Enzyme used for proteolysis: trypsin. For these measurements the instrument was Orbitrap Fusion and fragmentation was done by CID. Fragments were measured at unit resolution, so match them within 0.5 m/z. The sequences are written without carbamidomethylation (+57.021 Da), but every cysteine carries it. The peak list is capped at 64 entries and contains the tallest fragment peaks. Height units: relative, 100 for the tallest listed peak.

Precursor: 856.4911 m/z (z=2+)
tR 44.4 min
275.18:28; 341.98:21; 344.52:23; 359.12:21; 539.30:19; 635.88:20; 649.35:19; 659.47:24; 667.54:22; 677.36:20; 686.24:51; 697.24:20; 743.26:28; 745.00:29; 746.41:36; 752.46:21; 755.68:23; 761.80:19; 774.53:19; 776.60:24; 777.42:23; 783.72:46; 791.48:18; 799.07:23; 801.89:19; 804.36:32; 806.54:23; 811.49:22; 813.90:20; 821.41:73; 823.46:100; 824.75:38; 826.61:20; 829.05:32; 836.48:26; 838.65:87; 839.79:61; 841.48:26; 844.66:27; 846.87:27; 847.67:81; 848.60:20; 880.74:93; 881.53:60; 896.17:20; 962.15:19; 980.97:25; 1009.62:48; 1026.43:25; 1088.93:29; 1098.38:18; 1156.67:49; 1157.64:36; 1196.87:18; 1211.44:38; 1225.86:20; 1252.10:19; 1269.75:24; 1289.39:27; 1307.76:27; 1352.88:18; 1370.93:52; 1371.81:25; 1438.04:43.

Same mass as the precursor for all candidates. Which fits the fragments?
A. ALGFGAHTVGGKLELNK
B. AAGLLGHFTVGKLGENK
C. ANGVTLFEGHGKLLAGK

C, ANGVTLFEGHGKLLAGK. Matched b and y ion counts: 4 for A, 4 for B and 14 for C.

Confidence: confident
Identified fragments: y(3) (275.18) | b(4) (341.98) | b(6)-17 (539.30) | b(16)^2+ (783.72) | y(8)-17 (806.54) | y(16)^2+ (821.41) | y(8) (823.46) | precursor-18^2+ (847.67) | y(9) (880.74) | y(10) (1009.62) | b(10) (1026.43) | y(11) (1156.67) | y(11) M+1 (1157.64) | b(12) (1211.44) | y(12) (1269.75) | b(13)-17 (1307.76) | y(13)-18 (1352.88) | y(13) (1370.93) | y(13) M+1 (1371.81) | b(14) (1438.04)